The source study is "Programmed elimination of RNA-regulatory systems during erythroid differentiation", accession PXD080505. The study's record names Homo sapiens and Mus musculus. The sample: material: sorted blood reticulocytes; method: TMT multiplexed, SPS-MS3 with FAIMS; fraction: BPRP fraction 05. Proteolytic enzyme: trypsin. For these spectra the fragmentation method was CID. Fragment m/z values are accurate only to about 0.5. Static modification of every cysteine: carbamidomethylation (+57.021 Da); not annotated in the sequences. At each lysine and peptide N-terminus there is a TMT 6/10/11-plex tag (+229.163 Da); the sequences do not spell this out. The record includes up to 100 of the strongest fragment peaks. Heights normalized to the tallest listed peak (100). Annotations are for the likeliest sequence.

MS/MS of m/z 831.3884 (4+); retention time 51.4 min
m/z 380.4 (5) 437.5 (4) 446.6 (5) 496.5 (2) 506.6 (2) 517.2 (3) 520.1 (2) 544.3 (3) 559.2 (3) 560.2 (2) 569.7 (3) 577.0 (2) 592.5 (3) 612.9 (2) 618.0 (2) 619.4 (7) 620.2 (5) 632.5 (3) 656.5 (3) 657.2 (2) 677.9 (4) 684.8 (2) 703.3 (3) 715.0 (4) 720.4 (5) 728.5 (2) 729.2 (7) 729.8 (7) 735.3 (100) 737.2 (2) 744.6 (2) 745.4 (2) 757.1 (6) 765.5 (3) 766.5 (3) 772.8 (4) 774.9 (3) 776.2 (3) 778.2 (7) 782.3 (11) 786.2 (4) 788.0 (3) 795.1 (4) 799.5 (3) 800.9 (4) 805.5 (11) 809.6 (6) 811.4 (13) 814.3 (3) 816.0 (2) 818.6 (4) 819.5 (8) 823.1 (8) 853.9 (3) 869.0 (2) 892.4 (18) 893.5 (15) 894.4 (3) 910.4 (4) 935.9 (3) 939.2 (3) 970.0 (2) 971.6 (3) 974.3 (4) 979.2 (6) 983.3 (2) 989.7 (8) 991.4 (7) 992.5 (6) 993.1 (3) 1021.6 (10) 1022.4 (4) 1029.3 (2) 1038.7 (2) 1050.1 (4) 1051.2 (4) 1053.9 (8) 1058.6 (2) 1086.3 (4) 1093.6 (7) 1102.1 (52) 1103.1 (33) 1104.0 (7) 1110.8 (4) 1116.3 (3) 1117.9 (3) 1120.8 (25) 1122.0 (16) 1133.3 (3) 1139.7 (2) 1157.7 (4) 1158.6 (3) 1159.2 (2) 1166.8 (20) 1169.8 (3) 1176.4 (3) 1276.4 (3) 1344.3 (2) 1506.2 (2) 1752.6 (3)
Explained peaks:
- 1053.9: y16(2+)
- 1102.1: y17(2+) +P
- 735.3: y17(3+)
- 1166.8: y18(2+) +E
- 811.4: y19(3+) +V
- 619.4: b3 +EFI
- 720.4: b4 +T
- 892.4: b6 +GD
- 991.4: b7 +V
- 1120.8: b8 +E
- 989.7: b16(2+)
- 805.5: y19-NH3(3+) or y19-H2O(3+)
Best candidate: EFITGDVEPTDAESAWHSENEEEDK
Probability correct: 0.99
Chemical formula: C137[13C]8H214N32[15N]2O55 | Theoretical neutral mass: 3321.5203 Da | Precursor mass error: +1.3 ppm | Protein's organism: Mus musculus | Observed mass: 3321.524 Da